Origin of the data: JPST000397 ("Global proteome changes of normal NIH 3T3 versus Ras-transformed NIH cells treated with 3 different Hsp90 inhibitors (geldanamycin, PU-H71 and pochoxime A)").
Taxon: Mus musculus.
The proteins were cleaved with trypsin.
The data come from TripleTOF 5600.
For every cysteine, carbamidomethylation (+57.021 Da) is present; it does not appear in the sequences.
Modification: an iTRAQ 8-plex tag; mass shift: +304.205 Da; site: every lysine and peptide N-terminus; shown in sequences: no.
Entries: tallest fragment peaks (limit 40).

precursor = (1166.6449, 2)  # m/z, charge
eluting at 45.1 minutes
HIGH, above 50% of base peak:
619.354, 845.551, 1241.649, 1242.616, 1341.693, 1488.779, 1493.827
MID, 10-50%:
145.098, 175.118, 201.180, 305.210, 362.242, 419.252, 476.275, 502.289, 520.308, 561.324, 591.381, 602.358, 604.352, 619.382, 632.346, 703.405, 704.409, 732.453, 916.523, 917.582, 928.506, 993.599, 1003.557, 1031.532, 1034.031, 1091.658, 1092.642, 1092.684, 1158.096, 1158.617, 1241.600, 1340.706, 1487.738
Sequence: NTVILFVPQQEAWVVER, probability 0.99
Modified residues: only the fixed ones; Calculated mass: 2331.2894 Da; Precursor mass error: -6.1 ppm; Explained intensity: 34%; Bonds covered: 9 of 16; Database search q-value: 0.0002; Species: Mus musculus; Neutral mass: 2331.275 Da; Order taken from the database: P8-W13, V14-E16
Ion assignments: 175.118 = y1, 305.210 = cleaved tag, 419.252 = b1, 502.289 = y4, 520.308 = b2, 591.381 = a3, 619.382 = b3, 732.453 = b4, 845.551 = b5, 1091.658 = b7, 1241.649 = y10, 1340.706 = y11, 1487.738 = y12